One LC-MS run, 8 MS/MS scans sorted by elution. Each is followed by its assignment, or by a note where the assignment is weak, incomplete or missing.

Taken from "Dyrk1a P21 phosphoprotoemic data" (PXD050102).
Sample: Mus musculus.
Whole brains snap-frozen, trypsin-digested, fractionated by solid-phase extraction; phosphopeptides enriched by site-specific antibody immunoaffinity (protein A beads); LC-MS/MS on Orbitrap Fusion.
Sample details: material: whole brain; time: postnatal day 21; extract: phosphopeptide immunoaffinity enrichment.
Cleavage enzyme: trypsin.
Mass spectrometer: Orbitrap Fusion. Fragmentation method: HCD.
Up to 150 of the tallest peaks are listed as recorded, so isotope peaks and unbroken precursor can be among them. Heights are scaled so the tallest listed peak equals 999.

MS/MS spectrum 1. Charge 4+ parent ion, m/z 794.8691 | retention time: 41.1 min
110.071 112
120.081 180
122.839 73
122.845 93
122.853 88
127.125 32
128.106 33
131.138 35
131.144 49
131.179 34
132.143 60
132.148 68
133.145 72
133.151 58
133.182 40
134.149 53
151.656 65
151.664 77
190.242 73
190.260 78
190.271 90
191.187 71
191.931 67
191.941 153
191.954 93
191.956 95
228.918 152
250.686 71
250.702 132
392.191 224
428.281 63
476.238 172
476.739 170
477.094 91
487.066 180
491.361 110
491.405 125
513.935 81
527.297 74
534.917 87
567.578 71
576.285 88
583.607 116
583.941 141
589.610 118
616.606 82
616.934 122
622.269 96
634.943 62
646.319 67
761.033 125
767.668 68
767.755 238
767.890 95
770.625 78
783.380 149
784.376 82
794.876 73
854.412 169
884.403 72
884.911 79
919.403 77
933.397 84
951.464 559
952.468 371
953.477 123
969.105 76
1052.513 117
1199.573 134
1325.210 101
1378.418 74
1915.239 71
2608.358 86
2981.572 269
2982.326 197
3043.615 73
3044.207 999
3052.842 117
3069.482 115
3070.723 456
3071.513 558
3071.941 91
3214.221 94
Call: [TMTpro]-RNSS[Phospho]PRS[Phospho]PTNSSEIFTPAHEENVR
Match confidence: 0.55
Also possible: [TMTpro]-RNS[Phospho]SPRS[Phospho]PTNSSEIFTPAHEENVR (0.15); [TMTpro]-RNS[Phospho]S[Phospho]PRSPTNSSEIFTPAHEENVR (0.10); none of these (0.20)
Fragment assignments under the best match:
646.319,y5
783.380,y6
392.191,y6^2
854.412,y7
951.464,y8
476.238,y8^2
1052.513,y9
1199.573,y10
622.269,b13^3
576.285,b7-H3PO4^2
110.071,imm H
120.081,imm F
127.125,reporter ion
131.138,reporter ion
131.144,reporter ion
132.143,reporter ion
132.148,reporter ion
133.145,reporter ion
133.151,reporter ion
134.149,reporter ion
476.739,y8^2 M+1
784.376,y6 M+1
952.468,y8 M+1
953.477,y8 M+2

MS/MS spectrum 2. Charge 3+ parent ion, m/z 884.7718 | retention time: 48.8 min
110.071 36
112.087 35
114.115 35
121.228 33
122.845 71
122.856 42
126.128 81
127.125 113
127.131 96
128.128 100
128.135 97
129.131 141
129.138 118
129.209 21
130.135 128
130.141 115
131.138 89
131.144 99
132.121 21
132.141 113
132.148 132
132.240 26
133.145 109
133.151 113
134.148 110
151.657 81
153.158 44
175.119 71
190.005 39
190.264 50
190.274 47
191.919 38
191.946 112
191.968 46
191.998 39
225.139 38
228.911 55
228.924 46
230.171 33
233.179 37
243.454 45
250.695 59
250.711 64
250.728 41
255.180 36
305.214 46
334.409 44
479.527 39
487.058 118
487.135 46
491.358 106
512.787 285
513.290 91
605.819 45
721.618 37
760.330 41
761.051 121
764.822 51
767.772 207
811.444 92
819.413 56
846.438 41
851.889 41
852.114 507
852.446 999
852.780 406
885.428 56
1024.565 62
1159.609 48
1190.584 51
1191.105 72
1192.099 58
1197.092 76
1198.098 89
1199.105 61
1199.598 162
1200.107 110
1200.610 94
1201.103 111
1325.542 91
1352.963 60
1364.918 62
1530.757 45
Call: [TMTpro]-QEGAET[Phospho]LELSADGRPVTTHTR
Match confidence: 0.55
Also possible: [TMTpro]-QEGAETLELS[Phospho]ADGRPVTTHTR (0.35)
Fragment assignments under the best match:
175.119,y1
811.444,y7
1024.565,y9
512.787,y9^2
605.819,y11^2
819.413,b5
1530.757,b12-H3PO4
852.114,prec-H3PO4^3
110.071,imm H
112.087,imm R-NH3
305.214,intact tag
126.128,reporter ion
127.125,reporter ion
127.131,reporter ion
128.128,reporter ion
128.135,reporter ion
129.131,reporter ion
129.138,reporter ion
130.135,reporter ion
130.141,reporter ion
131.138,reporter ion
131.144,reporter ion
132.141,reporter ion
132.148,reporter ion
133.145,reporter ion
133.151,reporter ion
134.148,reporter ion
513.290,y9^2 M+1
852.446,prec-H3PO4^3 M+1
852.780,prec-H3PO4^3 M+2

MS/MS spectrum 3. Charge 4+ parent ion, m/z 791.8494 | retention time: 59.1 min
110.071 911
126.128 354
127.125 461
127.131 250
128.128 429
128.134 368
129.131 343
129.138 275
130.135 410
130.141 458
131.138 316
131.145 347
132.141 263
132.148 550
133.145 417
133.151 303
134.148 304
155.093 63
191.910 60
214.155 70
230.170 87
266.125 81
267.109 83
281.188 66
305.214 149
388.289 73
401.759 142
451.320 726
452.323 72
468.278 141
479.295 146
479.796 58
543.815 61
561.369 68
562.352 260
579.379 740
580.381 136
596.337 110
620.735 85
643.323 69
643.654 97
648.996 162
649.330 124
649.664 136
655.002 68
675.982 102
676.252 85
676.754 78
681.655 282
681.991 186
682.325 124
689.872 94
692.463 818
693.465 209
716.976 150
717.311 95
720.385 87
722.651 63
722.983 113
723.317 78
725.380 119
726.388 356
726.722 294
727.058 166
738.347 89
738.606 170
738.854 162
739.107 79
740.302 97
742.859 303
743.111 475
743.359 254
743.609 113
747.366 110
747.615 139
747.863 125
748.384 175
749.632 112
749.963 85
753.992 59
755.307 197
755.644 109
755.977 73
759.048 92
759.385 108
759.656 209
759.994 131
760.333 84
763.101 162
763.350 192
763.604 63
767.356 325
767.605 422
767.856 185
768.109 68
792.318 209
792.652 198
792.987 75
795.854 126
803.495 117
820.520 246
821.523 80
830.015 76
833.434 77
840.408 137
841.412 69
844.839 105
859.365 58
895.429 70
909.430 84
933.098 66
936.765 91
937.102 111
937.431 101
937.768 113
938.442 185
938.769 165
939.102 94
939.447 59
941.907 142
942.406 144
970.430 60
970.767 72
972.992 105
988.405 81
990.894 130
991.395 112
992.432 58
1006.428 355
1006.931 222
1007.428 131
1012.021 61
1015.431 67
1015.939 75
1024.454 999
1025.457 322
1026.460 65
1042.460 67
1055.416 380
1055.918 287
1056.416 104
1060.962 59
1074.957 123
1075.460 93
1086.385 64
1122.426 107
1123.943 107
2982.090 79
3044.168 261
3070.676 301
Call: [TMTpro]-YQEDS[Phospho]DPERS[Phospho]DYEEHQLQK[TMTpro]
Match confidence: 0.99
Fragment assignments:
451.320,y1
579.379,y2
692.463,y3
820.520,y4
479.295,y5^2
543.815,y6^2
689.872,y8^2
681.655,y13^3
468.278,b1
596.337,b2
725.380,b3
840.408,b4
1122.426,b6
561.369,y2-H2O
562.352,y2-NH3
803.495,y4-NH3
972.992,y13-H3PO4^2
909.430,b5-H3PO4
1024.454,b6-H3PO4
844.839,b11-H3PO4^2
990.894,b13-H3PO4^2
1055.416,b14-H3PO4^2
1123.943,b15-H3PO4^2
767.356,prec-H3PO4^4
266.125,int(HQ)
267.109,int(EH)
110.071,imm H
305.214,intact tag
126.128,reporter ion
127.125,reporter ion
127.131,reporter ion
128.128,reporter ion
128.134,reporter ion
129.131,reporter ion
129.138,reporter ion
130.135,reporter ion
130.141,reporter ion
131.138,reporter ion
131.145,reporter ion
132.141,reporter ion
132.148,reporter ion
133.145,reporter ion
133.151,reporter ion
134.148,reporter ion
452.323,y1 M+1
479.796,y5^2 M+1
580.381,y2 M+1
681.991,y13^3 M+1
682.325,y13^3 M+2
693.465,y3 M+1
767.605,prec-H3PO4^4 M+1
767.856,prec-H3PO4^4 M+2
768.109,prec-H3PO4^4 M+3
821.523,y4 M+1
841.412,b4 M+1
991.395,b13-H3PO4^2 M+1
1025.457,b6-H3PO4 M+1
1026.460,b6-H3PO4 M+2
1055.918,b14-H3PO4^2 M+1
1056.416,b14-H3PO4^2 M+2

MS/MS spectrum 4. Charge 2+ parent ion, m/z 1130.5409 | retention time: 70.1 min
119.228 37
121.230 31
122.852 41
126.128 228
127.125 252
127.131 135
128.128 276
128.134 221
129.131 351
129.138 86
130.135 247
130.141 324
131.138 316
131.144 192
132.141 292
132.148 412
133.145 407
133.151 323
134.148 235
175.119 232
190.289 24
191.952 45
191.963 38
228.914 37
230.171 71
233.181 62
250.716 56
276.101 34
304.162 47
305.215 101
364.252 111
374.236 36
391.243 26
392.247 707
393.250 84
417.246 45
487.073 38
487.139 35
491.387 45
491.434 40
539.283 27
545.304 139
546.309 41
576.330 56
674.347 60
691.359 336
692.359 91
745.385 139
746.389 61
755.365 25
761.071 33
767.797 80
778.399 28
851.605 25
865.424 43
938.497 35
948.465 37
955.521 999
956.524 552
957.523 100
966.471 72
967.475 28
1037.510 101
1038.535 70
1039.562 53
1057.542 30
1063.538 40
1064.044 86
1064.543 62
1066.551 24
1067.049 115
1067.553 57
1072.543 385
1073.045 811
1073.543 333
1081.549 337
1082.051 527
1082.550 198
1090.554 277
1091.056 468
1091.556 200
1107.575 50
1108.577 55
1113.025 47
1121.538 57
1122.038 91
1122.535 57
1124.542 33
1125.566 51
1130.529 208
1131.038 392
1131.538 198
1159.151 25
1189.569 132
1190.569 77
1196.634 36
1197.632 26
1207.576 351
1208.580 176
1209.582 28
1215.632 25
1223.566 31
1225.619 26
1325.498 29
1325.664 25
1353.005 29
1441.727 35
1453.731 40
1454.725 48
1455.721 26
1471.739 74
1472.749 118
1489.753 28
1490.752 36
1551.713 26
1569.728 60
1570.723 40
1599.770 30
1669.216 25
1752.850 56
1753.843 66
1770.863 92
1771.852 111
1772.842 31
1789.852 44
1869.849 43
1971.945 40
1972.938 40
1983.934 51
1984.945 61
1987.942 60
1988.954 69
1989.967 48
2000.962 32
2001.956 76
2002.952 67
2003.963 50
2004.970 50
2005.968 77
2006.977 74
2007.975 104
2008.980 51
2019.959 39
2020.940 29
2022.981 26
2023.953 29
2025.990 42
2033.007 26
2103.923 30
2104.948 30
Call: [TMTpro]-SPSDSSTAST[Phospho]PIAEQIER
Match confidence: 0.95
Fragment assignments:
175.119,y1
304.162,y2
417.246,y3
545.304,y4
674.347,y5
745.385,y6
955.521,y8
1223.566,y10
1569.728,y14
392.247,b1
576.330,b3
691.359,b4
865.424,b6
966.471,b7
1037.510,b8
1124.542,b9
938.497,y8-NH3
1196.634,y11-H3PO4
1471.739,y14-H3PO4
1551.713,y14-H2O
1770.863,y17-H3PO4
948.465,b7-H2O
1207.576,b10-H3PO4
364.252,a1
1081.549,prec-H3PO4^2
1121.538,prec-H2O^2
539.283,int(PIAEQ)
305.215,intact tag
126.128,reporter ion
127.125,reporter ion
127.131,reporter ion
128.128,reporter ion
128.134,reporter ion
129.131,reporter ion
129.138,reporter ion
130.135,reporter ion
130.141,reporter ion
131.138,reporter ion
131.144,reporter ion
132.141,reporter ion
132.148,reporter ion
133.145,reporter ion
133.151,reporter ion
134.148,reporter ion
393.250,b1 M+1
546.309,y4 M+1
692.359,b4 M+1
746.389,y6 M+1
956.524,y8 M+1
957.523,y8 M+2
967.475,b7 M+1
1082.051,prec-H3PO4^2 M+1
1082.550,prec-H3PO4^2 M+2
1122.038,prec-H2O^2 M+1
1122.535,prec-H2O^2 M+2
1197.632,y11-H3PO4 M+1
1208.580,b10-H3PO4 M+1
1209.582,b10-H3PO4 M+2
1472.749,y14-H3PO4 M+1
1570.723,y14 M+1
1771.852,y17-H3PO4 M+1
1772.842,y17-H3PO4 M+2

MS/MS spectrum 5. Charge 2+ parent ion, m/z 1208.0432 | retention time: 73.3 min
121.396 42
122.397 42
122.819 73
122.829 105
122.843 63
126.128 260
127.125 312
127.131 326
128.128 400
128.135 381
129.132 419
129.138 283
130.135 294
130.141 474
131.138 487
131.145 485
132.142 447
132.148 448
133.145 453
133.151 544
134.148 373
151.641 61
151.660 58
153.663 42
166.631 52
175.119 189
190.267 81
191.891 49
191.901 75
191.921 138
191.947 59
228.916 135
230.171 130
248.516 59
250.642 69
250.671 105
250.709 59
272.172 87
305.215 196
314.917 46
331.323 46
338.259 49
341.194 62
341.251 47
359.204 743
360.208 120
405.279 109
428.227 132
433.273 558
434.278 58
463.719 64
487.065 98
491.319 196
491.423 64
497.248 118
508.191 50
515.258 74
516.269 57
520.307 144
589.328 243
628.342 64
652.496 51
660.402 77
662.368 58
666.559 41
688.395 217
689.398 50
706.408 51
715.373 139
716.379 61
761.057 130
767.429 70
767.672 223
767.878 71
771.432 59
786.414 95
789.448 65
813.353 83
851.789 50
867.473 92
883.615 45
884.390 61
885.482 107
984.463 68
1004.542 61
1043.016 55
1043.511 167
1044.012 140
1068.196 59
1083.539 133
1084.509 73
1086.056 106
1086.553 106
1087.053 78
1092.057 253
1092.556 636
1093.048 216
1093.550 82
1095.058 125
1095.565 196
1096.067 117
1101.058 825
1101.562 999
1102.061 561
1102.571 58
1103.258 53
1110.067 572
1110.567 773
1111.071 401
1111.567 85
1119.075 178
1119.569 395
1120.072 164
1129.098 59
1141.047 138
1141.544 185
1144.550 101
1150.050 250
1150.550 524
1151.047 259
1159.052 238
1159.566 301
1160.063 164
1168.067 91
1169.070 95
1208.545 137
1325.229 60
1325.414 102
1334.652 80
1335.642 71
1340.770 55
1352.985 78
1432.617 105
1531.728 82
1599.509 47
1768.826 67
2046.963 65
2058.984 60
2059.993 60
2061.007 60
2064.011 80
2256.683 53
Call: [TMTpro]-QSS[Phospho]VTSQSQDVASLSS[Phospho]PSR
Match confidence: 0.55
Also possible: [TMTpro]-QSSVT[Phospho]SQSQDVASLSS[Phospho]PSR (0.30); [TMTpro]-QSSVTS[Phospho]QSQDVASLSS[Phospho]PSR (0.10)
Fragment assignments under the best match:
175.119,y1
359.204,y3
813.353,y7
884.390,y8
433.273,b1
520.307,b2
341.194,y3-H2O
428.227,y4-H3PO4
508.191,y4-H2O
515.258,y5-H3PO4
628.342,y6-H3PO4
715.373,y7-H3PO4
786.414,y8-H3PO4
885.482,y9-H3PO4
1531.728,y15-H3PO4
589.328,b3-H3PO4
688.395,b4-H3PO4
789.448,b5-H3PO4
1004.542,b7-H3PO4
1084.509,b7-H2O
1334.652,b10-H3PO4
405.279,a1
1159.052,prec-H3PO4^2
305.215,intact tag
126.128,reporter ion
127.125,reporter ion
127.131,reporter ion
128.128,reporter ion
128.135,reporter ion
129.132,reporter ion
129.138,reporter ion
130.135,reporter ion
130.141,reporter ion
131.138,reporter ion
131.145,reporter ion
132.142,reporter ion
132.148,reporter ion
133.145,reporter ion
133.151,reporter ion
134.148,reporter ion
360.208,y3 M+1
434.278,b1 M+1
689.398,b4-H3PO4 M+1
716.379,y7-H3PO4 M+1

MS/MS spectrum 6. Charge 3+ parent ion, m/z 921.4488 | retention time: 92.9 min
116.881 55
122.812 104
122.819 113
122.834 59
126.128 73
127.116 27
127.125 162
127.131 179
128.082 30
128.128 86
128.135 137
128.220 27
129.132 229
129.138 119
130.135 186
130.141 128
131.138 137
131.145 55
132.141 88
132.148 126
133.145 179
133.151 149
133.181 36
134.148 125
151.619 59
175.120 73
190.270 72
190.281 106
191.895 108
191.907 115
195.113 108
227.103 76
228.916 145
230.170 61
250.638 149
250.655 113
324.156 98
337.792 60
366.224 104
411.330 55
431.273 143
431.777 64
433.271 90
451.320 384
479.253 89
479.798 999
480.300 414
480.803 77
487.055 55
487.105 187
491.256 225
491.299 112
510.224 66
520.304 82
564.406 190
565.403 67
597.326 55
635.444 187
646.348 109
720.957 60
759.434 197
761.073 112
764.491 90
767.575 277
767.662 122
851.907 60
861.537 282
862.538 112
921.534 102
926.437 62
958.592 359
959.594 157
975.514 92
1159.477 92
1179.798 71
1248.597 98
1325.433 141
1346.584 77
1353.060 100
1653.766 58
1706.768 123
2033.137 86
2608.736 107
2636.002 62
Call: [TMTpro]-QSGS[Phospho]LSEASDVDEDPPEALK[TMTpro]
Match confidence: 0.90
Also possible: [TMTpro]-QSGSLS[Phospho]EASDVDEDPPEALK[TMTpro] (0.05)
Fragment assignments under the best match:
451.320,y1
564.406,y2
635.444,y3
764.491,y4
861.537,y5
431.273,y5^2
958.592,y6
479.798,y6^2
433.271,b1
520.304,b2
1346.584,b10
646.348,b4-H3PO4
759.434,b5-H3PO4
926.437,b6-H2O
975.514,b7-H3PO4
1248.597,b10-H3PO4
1706.768,b14-H3PO4
195.113,int(PP)
227.103,int(PE)
324.156,int(PPE)
126.128,reporter ion
127.125,reporter ion
127.131,reporter ion
128.128,reporter ion
128.135,reporter ion
129.132,reporter ion
129.138,reporter ion
130.135,reporter ion
130.141,reporter ion
131.138,reporter ion
131.145,reporter ion
132.141,reporter ion
132.148,reporter ion
133.145,reporter ion
133.151,reporter ion
134.148,reporter ion
431.777,y5^2 M+1
480.300,y6^2 M+1
480.803,y6^2 M+2
862.538,y5 M+1
959.594,y6 M+1

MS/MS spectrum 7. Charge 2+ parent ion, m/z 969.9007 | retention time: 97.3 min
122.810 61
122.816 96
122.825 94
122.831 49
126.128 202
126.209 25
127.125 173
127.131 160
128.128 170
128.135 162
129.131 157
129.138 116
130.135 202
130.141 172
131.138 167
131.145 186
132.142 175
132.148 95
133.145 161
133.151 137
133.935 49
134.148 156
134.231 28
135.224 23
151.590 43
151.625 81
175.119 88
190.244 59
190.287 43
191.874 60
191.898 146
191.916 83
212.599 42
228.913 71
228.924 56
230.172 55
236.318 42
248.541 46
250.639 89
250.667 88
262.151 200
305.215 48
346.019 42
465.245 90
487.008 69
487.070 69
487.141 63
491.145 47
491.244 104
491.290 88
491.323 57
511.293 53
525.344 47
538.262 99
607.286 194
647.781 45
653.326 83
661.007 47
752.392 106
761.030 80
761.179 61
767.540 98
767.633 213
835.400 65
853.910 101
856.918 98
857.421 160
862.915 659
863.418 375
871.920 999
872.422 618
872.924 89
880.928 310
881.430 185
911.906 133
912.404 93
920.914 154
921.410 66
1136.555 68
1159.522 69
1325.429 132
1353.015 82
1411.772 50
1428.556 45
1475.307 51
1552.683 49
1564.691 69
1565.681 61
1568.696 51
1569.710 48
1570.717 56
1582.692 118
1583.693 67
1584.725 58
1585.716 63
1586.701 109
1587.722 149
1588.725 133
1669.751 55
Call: [TMTpro]-C[Carbamidomethyl]TSVSS[Phospho]LDS[Phospho]FESR
Match confidence: 0.60
Also possible: [TMTpro]-C[Carbamidomethyl]TSVS[Phospho]SLDS[Phospho]FESR (0.40)
Fragment assignments under the best match:
175.119,y1
262.151,y2
538.262,y4
465.245,b1
653.326,b3
752.392,b4
607.286,y5-H3PO4
835.400,y7-H3PO4
1136.555,b8-H3PO4
920.914,prec-H3PO4^2
305.215,intact tag
126.128,reporter ion
127.125,reporter ion
127.131,reporter ion
128.128,reporter ion
128.135,reporter ion
129.131,reporter ion
129.138,reporter ion
130.135,reporter ion
130.141,reporter ion
131.138,reporter ion
131.145,reporter ion
132.142,reporter ion
132.148,reporter ion
133.145,reporter ion
133.151,reporter ion
134.148,reporter ion
921.410,prec-H3PO4^2 M+1

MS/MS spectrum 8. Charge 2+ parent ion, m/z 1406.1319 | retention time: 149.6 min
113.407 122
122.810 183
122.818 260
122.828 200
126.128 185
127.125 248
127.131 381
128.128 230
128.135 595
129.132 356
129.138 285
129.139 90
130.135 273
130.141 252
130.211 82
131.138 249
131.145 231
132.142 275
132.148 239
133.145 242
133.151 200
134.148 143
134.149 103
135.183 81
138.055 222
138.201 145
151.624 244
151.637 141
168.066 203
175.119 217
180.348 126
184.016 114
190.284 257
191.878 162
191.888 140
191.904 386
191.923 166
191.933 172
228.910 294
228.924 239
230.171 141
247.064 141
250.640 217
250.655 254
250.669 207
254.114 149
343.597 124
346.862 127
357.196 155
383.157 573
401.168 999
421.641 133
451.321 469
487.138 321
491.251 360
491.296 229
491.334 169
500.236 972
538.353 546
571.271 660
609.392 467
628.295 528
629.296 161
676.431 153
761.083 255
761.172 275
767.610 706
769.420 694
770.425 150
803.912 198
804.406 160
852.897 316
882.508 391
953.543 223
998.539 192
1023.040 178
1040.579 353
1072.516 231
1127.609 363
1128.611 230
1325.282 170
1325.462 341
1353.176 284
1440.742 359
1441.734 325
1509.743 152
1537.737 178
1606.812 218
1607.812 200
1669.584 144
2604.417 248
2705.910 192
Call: [Acetyl]-AASEVAGLGAGT[Phospho]PS[Phospho]PSESSALC[Carbamidomethyl]ASK[TMTpro]
Match confidence: 0.98
Fragment assignments:
451.321,y1
538.353,y2
609.392,y3
769.420,y4
882.508,y5
953.543,y6
1040.579,y7
1127.609,y8
1440.742,y11
852.897,y13^2
401.168,b4
500.236,b5
571.271,b6
628.295,b7
1606.812,y13-H3PO4
803.912,y13-H3PO4^2
254.114,b3-H2O
383.157,b4-H2O
126.128,reporter ion
127.125,reporter ion
127.131,reporter ion
128.128,reporter ion
128.135,reporter ion
129.132,reporter ion
129.138,reporter ion
129.139,reporter ion
130.135,reporter ion
130.141,reporter ion
131.138,reporter ion
131.145,reporter ion
132.142,reporter ion
132.148,reporter ion
133.145,reporter ion
133.151,reporter ion
134.148,reporter ion
134.149,reporter ion
629.296,b7 M+1
770.425,y4 M+1
1128.611,y8 M+1
1441.734,y11 M+1
1607.812,y13-H3PO4 M+1